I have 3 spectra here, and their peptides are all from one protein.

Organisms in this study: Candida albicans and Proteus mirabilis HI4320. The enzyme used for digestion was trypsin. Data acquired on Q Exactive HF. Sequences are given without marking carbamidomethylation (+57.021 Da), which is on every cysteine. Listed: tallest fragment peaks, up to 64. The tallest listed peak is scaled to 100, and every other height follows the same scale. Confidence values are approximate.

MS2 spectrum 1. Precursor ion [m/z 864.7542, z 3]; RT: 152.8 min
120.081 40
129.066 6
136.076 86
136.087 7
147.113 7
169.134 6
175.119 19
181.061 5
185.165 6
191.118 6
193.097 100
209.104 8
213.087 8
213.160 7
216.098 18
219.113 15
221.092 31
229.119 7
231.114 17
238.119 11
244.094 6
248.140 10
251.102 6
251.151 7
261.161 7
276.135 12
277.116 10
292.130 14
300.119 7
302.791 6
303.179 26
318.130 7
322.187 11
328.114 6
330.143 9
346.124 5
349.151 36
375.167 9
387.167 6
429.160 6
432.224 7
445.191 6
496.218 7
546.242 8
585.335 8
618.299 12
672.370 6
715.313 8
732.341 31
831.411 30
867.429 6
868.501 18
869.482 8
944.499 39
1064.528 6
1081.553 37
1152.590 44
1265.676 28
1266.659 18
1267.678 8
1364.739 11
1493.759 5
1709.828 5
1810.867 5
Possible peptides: {"GYQFASQTDTEVIAHLVNWEQR": "very strong"}
Annotated peaks: 120.08 -> imm. F, 136.08 -> imm. Y, 175.12 -> y1, 185.17 -> int(VI-CO), 191.12 -> int(FA-CO), 193.10 -> a2, 209.10 -> int(AH), 213.16 -> int(VI), 216.10 -> int(SQ), 219.11 -> int(FA), 221.09 -> b2, 229.12 -> int(EV), 248.14 -> int(QF-CO), 251.15 -> int(HL), 276.14 -> int(QF), 292.13 -> int(YQ), 300.12 -> int(TDT-H2O), 303.18 -> y2, 318.13 -> int(TDT), 322.19 -> int(IAH), 328.11 -> int(DTE-H2O), 346.12 -> int(DTE), 349.15 -> b3, 432.22 -> y3, 445.19 -> int(DTEV), 496.22 -> b4, 618.30 -> y4, 715.31 -> y5-NH3, 732.34 -> y5, 831.41 -> y6, 944.50 -> y7, 1064.53 -> y8-NH3, 1081.55 -> y8, 1152.59 -> y9, 1265.68 -> y10, 1364.74 -> y11

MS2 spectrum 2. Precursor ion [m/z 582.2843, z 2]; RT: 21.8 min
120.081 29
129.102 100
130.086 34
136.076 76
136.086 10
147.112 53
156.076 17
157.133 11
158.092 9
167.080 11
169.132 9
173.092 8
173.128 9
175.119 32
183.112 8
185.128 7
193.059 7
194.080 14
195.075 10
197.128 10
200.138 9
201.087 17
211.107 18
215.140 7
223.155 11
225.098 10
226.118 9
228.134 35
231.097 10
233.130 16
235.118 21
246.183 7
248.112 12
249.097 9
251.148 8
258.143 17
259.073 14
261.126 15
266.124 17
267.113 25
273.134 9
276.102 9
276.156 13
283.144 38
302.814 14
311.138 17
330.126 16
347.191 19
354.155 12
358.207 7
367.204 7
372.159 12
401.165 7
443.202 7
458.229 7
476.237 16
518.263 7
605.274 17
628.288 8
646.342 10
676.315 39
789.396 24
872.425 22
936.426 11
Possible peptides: {"VQM(+15.99)LAEEAEK": "very strong"}
Annotated peaks: 129.10 -> y1-H2O, 130.09 -> y1-NH3, 147.11 -> y1, 200.14 -> a2, 211.11 -> b2-NH3, 228.13 -> b2, 258.14 -> y2-H2O, 276.16 -> y2, 330.13 -> int(AEE), 347.19 -> y3, 401.17 -> int(AEEA), 458.23 -> y4-H2O, 476.24 -> y4, 605.27 -> y5, 676.32 -> y6, 789.40 -> y7, 936.43 -> y8

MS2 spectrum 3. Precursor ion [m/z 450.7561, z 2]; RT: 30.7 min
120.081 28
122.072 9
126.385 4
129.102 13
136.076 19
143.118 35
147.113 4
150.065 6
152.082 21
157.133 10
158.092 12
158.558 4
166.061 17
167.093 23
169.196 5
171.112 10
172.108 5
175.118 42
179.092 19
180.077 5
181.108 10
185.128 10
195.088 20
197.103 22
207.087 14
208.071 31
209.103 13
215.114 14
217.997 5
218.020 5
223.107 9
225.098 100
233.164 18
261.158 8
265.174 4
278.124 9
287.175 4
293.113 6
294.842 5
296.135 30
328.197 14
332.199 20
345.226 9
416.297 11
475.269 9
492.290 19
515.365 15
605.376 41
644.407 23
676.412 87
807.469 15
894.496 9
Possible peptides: {"SHALFLGR": "very strong"}
Annotated peaks: 120.08 -> imm. F, 143.12 -> int(LG-CO), 157.13 -> int(AL-CO), 158.09 -> y1-NH3, 171.11 -> int(LG), 175.12 -> y1, 181.11 -> int(HA-CO), 185.13 -> int(AL), 197.10 -> a2, 207.09 -> b2-H2O, 209.10 -> int(HA), 215.11 -> y2-NH3, 225.10 -> b2, 233.16 -> int(LF-CO), 261.16 -> int(LF), 278.12 -> b3-H2O, 296.14 -> b3, 328.20 -> y3-NH3, 332.20 -> int(ALF), 345.23 -> y3, 475.27 -> y4-NH3, 492.29 -> y4, 605.38 -> y5, 676.41 -> y6

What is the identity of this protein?
Glutamine--fructose-6-phosphate aminotransferase [isomerizing] (glmS, B4F0F0, Proteus mirabilis).

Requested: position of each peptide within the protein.
VQMLAEEAEK (52-61), GYQFASQTDTEVIAHLVNWEQR (116-137), SHALFLGR (465-472).

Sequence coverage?
They cover 7% of the protein, 40 of its 608 residues.